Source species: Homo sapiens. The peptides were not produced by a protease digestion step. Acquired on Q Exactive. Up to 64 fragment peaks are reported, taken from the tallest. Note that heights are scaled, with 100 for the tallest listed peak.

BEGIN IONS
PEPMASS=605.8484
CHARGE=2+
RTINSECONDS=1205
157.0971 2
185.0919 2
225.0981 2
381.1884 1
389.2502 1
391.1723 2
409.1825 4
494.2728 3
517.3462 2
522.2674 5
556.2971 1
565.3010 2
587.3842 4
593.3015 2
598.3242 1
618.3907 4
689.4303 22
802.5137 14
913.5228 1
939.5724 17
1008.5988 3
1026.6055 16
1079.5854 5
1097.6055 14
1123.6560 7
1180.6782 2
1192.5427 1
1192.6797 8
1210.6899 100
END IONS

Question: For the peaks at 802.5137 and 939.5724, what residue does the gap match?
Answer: The distance between the peaks is 137.0587, which fits the residue mass of histidine (H), 137.0589.

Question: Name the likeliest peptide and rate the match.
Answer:
* SPSHIATKTRL, probability 0.99

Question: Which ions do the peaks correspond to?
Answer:
- y3, 389.2502
- y4, 517.3462
- y5, 618.3907
- y6, 689.4303
- y7, 802.5137
- y8, 939.5724
- y9, 1026.6055
- y10, 1123.6560
- b2, 185.0919
- b4, 409.1825
- b5, 522.2674
- b6, 593.3015
- b10, 1079.5854
- y9-H2O, 1008.5988
- b4-H2O, 391.1723
- a2, 157.0971
- a4, 381.1884
- a5, 494.2728
- parent, 1210.6899
- internal-SH, 225.0981

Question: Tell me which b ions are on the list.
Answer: b2, b4, b5, b6 and b10.

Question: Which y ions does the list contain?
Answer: y3, y4, y5, y6, y7, y8, y9 and y10.